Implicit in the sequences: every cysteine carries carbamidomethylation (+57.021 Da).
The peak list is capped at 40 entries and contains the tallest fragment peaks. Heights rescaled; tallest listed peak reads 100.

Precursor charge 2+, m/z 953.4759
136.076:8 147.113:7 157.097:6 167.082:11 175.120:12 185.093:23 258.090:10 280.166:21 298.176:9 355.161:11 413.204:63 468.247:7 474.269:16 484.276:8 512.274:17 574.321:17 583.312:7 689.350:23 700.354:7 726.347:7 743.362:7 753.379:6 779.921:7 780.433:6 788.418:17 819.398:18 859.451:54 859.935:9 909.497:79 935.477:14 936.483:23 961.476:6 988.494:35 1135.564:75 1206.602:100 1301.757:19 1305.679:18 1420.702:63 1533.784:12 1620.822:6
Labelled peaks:
147.113  y1 +K
574.321  y5
689.350  y6 +D
788.418  y7 +V
859.451  y8 +A
988.494  y9 +E
1135.564  y10 +F
1206.602  y11 +A
1305.679  y12 +V
1420.702  y13 +D
1533.784  y14 +I
1620.822  y15 +S
700.354  b7
355.161  b4-H2O
468.247  b5-H2O
753.379  b8-H2O
157.097  int. SP-CO
167.082  int. SP-H2O
185.093  int. SP
280.166  int. PSI-H2O
298.176  int. PSI
413.204  int. PSID
512.274  int. PSIDV
583.312  int. PSIDVA
Ranked matches: {"TSPSIDVAFEAVDQDAIK": "confident, 99%"}
Intensity explained: 71%
Bond coverage: 12 of 17
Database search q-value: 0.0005
Neutral mass: 1904.937 Da

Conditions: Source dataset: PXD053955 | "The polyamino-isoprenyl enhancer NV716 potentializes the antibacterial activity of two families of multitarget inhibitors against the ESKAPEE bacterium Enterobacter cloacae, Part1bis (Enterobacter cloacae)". The sample derives from Enterobacter cloacae. The sample: strain: ATCC 23355; material: cell lysate; extract: streptavidin enrichment of click-labelled proteins. Protein digestion was performed with trypsin. The experiment used Q Exactive Plus as its mass spectrometer. Fragments with a clear isotope pattern were recalculated as singly charged ions.